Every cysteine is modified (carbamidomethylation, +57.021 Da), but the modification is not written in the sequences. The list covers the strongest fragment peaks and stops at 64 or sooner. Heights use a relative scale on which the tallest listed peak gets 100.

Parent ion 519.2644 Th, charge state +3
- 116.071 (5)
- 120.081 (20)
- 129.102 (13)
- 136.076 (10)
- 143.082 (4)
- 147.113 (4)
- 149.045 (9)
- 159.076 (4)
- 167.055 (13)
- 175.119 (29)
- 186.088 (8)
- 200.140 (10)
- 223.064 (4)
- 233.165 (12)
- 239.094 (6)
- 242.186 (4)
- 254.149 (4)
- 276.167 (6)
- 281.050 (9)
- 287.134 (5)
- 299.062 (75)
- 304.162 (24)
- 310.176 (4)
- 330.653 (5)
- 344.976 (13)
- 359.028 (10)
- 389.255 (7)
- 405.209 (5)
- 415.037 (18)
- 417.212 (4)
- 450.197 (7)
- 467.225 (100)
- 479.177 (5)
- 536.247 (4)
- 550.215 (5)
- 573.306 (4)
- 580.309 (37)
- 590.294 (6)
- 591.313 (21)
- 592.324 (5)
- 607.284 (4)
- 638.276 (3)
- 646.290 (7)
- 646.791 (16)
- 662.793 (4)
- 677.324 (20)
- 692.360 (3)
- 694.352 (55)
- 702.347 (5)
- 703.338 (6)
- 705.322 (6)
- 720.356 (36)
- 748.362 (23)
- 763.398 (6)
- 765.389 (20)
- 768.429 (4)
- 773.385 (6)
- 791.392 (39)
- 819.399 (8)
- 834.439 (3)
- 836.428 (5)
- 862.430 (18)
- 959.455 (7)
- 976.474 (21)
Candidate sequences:
  KLFSDEAANIYER (confident, 99%)
Explained intensity: 65%; Organism: Homo sapiens; Precursor neutral mass: 1554.771 Da; Order not shown by the fragments: K1-L2, S4-D5
Assigned peaks: Imm-F at 120.081, Imm-Y at 136.076, int(AA) at 143.082, y1 at 175.119, int(AN) at 186.088, b2 at 242.186, y2-NH3 at 287.134, y2 at 304.162, b3 at 389.255, y3-NH3 at 450.197, y3 at 467.225, int(FSDE) at 479.177, b5-H2O at 573.306, y4 at 580.309, b5 at 591.313, y5-NH3 at 677.324, a6 at 692.360, y5 at 694.352, b6-H2O at 702.347, b6 at 720.356, y6-NH3 at 748.362, a7 at 763.398, y6 at 765.389, b7-H2O at 773.385, b7 at 791.392, y7-NH3 at 819.399, a8 at 834.439, y7 at 836.428, b8 at 862.430, b9-NH3 at 959.455, b9 at 976.474

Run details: Biological source: Homo sapiens. The fragments were produced by HCD.